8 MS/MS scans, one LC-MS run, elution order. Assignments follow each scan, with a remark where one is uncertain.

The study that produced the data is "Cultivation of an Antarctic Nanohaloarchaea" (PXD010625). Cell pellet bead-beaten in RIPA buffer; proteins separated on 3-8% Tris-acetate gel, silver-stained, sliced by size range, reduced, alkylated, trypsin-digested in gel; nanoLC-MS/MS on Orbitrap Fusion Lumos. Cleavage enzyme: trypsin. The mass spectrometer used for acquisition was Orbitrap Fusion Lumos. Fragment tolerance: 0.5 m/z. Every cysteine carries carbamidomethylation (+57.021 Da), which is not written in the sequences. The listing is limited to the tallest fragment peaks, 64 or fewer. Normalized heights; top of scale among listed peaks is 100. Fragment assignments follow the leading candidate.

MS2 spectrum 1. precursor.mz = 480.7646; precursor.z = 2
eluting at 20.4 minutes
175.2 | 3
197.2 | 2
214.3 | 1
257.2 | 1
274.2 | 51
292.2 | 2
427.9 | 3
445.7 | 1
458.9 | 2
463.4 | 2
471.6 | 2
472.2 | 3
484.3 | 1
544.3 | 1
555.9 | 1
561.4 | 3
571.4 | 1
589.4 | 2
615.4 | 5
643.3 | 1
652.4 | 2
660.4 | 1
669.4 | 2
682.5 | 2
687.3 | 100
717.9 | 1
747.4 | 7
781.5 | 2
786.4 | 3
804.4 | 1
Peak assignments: 175.2 = y1+; 274.2 = y2+; 561.4 = y5+; 687.3 = b7+; 747.4 = y7+; 786.4 = b8+
Ranking:
1. GRSVTADVR (prob. 99%)
Error: -0.2 ppm
Matched intensity: 80%
Precursor neutral mass: 959.515 Da

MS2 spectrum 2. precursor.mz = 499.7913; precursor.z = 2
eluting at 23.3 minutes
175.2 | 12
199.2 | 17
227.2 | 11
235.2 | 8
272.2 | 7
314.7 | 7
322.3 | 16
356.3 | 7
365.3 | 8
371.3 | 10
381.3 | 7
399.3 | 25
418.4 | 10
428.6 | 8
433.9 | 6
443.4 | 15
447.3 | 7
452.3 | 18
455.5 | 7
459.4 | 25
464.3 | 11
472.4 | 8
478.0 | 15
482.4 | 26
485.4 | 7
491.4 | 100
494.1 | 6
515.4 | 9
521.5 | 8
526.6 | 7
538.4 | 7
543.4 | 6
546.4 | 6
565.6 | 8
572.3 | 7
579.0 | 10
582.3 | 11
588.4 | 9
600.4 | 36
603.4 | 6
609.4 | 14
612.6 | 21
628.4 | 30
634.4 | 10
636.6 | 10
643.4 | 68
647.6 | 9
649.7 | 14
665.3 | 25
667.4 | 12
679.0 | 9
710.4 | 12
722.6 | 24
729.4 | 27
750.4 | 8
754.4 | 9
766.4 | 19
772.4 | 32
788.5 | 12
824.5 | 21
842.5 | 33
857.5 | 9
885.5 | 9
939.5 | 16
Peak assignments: 175.2 = y1+; 272.2 = y2-NH3+; 365.3 = y6++; 371.3 = a3+; 381.3 = b3-H2O+; 399.3 = b3+; 485.4 = y4-H2O+; 582.3 = y5-H2O+; 600.4 = y5+; 609.4 = b5+; 710.4 = b6+; 729.4 = y6+; 824.5 = b7+; 842.5 = y7+
Ranking:
1. RLEPLTNR (prob. 90%)
Error: +1.2 ppm
Matched intensity: 23%
Precursor neutral mass: 997.568 Da

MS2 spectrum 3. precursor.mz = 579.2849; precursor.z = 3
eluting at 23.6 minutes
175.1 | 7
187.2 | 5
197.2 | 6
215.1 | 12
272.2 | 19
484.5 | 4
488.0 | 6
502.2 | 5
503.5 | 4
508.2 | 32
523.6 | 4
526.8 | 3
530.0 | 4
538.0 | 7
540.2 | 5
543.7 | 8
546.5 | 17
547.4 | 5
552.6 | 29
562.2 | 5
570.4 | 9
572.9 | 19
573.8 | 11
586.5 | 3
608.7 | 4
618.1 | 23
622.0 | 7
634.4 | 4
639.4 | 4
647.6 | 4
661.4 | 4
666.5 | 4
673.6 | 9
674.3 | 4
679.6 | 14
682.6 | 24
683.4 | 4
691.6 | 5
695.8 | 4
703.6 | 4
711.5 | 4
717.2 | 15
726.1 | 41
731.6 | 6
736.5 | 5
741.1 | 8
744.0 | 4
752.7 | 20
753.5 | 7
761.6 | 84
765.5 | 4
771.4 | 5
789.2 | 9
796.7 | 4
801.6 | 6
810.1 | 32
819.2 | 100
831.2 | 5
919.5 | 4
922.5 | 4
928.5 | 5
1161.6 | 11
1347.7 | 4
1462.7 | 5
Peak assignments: 175.1 = y1+; 197.2 = b2-H2O+; 215.1 = b2+; 488.0 = y8++; 502.2 = b5+; 508.2 = y13+++; 546.5 = y14+++; 552.6 = y9++; 618.1 = y10++; 673.6 = y11-H2O++; 682.6 = y11++; 703.6 = b13++; 717.2 = y12-H2O++ or y12-NH3++; 726.1 = y12++; 752.7 = y13-H2O++; 761.6 = y13++; 810.1 = y14-H2O++; 819.2 = y14++
Ranking:
1. VDASEMETSRGELRR (prob. 99%)
Error: +0.6 ppm
Matched intensity: 63%
Precursor neutral mass: 1734.833 Da

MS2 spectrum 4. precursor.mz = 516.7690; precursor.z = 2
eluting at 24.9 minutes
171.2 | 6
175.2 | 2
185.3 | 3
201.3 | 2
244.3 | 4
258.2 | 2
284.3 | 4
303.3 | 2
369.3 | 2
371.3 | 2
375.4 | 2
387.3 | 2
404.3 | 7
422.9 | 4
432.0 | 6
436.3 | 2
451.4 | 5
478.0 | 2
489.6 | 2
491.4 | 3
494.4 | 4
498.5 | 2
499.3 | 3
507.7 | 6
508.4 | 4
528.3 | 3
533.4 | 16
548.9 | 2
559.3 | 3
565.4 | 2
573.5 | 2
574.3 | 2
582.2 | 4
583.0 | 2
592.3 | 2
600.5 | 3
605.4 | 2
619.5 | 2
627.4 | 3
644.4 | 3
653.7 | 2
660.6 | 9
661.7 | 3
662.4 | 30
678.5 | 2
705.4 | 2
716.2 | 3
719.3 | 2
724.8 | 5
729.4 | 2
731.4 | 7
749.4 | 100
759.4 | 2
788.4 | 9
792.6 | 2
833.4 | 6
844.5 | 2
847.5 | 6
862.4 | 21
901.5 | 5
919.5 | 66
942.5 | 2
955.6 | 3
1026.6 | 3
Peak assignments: 171.2 = b2+; 175.2 = y1+; 284.3 = b3+; 303.3 = y2+; 371.3 = b4+; 387.3 = y3-NH3+; 404.3 = y3+; 533.4 = y4+; 644.4 = y5-H2O+; 662.4 = y5+; 731.4 = y6-H2O+; 749.4 = y6+; 844.5 = y7-H2O+; 862.4 = y7+; 901.5 = y8-H2O+; 919.5 = y8+
Ranking:
1. LGLSEETQR (prob. 99%)
Error: -1.2 ppm
Matched intensity: 65%
Precursor neutral mass: 1031.523 Da

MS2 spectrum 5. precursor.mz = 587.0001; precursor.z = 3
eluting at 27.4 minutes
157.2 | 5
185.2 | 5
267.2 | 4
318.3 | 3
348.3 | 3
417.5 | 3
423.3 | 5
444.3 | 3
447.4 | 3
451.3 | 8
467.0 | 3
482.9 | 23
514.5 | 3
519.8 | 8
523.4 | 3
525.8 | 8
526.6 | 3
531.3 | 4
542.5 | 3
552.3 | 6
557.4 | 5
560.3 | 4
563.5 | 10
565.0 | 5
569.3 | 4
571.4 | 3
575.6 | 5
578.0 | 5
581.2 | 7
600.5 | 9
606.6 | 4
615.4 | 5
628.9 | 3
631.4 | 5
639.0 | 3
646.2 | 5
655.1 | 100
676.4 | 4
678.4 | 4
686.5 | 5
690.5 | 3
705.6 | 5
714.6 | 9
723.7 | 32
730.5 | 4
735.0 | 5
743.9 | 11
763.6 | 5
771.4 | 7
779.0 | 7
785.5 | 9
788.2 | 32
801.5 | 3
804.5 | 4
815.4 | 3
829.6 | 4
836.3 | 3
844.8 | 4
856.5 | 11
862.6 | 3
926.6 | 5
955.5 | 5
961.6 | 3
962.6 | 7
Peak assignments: -
Ranking: unidentified
Precursor neutral mass: 1757.978 Da

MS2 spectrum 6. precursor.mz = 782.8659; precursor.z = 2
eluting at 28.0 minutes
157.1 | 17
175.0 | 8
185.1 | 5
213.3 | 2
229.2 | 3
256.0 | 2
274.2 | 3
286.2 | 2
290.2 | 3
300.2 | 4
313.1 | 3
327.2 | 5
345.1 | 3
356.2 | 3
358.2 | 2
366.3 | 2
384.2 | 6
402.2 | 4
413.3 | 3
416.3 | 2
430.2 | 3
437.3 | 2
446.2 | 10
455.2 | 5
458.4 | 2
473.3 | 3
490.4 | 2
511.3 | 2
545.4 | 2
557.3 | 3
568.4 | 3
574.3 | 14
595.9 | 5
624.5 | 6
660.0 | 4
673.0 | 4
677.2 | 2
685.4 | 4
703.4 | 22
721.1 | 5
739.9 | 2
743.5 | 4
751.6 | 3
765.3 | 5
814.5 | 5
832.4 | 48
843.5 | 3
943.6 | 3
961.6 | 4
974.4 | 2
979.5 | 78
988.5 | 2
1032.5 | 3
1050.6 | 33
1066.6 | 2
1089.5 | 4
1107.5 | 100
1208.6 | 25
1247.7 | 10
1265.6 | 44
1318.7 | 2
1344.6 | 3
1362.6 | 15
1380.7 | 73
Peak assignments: 157.1 = a2+ or y1-H2O+; 175.0 = y1+; 185.1 = b2+; 290.2 = y2+; 300.2 = b3+; 430.2 = a5+; 446.2 = y4+; 458.4 = b5+; 490.4 = y8++; 557.3 = y5-NH3+; 568.4 = b7-H2O+; 574.3 = y5+; 685.4 = y6-H2O+; 703.4 = y6+; 814.5 = y7-H2O+; 832.4 = y7+; 979.5 = y8+; 1032.5 = y9-H2O+; 1050.6 = y9+; 1089.5 = y10-H2O+; 1107.5 = y10+; 1208.6 = y11+; 1247.7 = a13+ or y12-H2O+; 1265.6 = y12+; 1362.6 = y13-H2O+ or a14+; 1380.7 = y13+
Ranking:
1. AIDGTGAFEEQGVDR (prob. 99%)
Error: +0.5 ppm
Matched intensity: 82%
Precursor neutral mass: 1563.717 Da

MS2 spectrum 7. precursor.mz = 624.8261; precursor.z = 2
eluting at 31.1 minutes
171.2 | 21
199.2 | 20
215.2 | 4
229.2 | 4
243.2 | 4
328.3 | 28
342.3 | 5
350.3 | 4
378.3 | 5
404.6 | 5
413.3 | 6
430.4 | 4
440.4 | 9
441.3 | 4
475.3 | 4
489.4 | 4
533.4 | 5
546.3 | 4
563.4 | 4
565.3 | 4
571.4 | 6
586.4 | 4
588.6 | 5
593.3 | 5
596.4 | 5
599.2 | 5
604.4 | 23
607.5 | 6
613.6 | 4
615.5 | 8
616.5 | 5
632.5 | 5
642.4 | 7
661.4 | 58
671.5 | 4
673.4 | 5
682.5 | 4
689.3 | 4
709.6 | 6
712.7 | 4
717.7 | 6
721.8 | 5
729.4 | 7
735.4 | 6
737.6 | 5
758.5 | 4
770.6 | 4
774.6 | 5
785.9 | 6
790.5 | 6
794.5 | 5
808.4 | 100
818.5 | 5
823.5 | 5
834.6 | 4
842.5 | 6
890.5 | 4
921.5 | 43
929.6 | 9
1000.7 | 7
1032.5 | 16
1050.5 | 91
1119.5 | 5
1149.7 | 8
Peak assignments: 171.2 = a2+; 199.2 = b2+; 328.3 = b3+; 378.3 = y4+; 413.3 = a4+; 441.3 = b4+; 586.4 = y6-H2O+; 604.4 = y6+; 615.5 = precursor-H2O++; 661.4 = y7+; 790.5 = y8-H2O+; 808.4 = y8+; 921.5 = y9+; 1032.5 = y10-H2O+; 1050.5 = y10+; 1149.7 = y11+
Ranking:
1. VVEIFGPESSGK (prob. 99%)
Error: -1.7 ppm
Matched intensity: 65%
Precursor neutral mass: 1247.638 Da

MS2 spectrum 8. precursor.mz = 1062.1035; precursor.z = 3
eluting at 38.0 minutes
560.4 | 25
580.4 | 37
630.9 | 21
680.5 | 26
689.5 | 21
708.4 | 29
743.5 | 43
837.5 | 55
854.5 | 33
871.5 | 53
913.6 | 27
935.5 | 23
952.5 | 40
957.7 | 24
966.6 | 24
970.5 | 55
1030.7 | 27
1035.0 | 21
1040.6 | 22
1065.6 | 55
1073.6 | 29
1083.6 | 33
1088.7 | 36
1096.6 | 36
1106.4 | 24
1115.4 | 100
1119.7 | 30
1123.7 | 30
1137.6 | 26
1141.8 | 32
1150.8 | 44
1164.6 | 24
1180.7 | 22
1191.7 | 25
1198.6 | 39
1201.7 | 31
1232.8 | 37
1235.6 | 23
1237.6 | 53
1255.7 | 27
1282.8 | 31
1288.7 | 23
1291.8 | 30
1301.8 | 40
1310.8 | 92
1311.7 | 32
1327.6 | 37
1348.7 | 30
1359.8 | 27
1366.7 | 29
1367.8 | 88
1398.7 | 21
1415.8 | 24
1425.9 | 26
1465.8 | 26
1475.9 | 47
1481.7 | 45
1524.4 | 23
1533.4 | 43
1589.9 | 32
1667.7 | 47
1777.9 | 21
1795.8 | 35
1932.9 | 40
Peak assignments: 560.4 = b6+; 580.4 = y5+; 743.5 = y6+; 871.5 = y7+; 970.5 = y8+; 1083.6 = y9+; 1180.7 = y10-H2O+; 1191.7 = y20++; 1198.6 = y10+; 1327.6 = y11+; 1589.9 = y13+
Ranking:
1. EAGQSSGEGEGM[Oxidation]WADSDFEDLVQYNDGFK (prob. 90%)
Error: -0.0 ppm
Matched intensity: 18%
Precursor neutral mass: 3183.289 Da